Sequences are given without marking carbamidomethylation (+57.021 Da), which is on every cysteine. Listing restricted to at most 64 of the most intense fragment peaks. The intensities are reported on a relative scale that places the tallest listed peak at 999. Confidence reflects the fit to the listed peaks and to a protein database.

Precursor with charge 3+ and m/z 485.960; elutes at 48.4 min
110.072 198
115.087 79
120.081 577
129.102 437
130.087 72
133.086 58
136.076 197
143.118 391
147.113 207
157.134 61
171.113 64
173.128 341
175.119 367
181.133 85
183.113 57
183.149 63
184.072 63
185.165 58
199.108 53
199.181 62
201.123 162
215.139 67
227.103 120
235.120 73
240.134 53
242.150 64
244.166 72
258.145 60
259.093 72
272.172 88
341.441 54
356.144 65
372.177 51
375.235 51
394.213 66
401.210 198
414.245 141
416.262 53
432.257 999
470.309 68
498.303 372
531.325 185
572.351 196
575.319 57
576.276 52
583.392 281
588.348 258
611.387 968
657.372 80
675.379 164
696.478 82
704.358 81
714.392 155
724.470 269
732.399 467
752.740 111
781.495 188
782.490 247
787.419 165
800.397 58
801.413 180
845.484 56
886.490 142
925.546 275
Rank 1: DRLLLLGSGVGTVR
Confidence: confident
Alternative assignments: -
Modified residues: none
Chemical formula: C63H114N20O19
Monoisotopic mass: 1454.8569 Da
Intensity explained: 59%
Bond coverage: 9 of 13
Peak labels:
ion	m/z
y(1)+	175.119
y(3)+	375.235
y(4)+	432.257
y(5)+	531.325
y(6)+	588.348
y(7)+	675.379
y(8)+	732.399
y(9)+	845.484
b(4)+	498.303
b(5)+	611.387
b(6)+	724.470
b(7)+	781.495
b(9)+	925.546
y(4)-H2O+	414.245
y(7)-H2O+	657.372
y(8)-H2O+	714.392
a(4)+	470.309
a(5)+	583.392
a(6)+	696.478
int. LG-CO	143.118
int. LG	171.113
int. TV-CO	173.128
int. TV-H2O	183.113
int. TV	201.123
int. LGS-H2O	240.134
int. LGS	258.145

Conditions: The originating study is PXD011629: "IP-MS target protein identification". Digestion: trypsin. The technique used to fragment the peptides was HCD.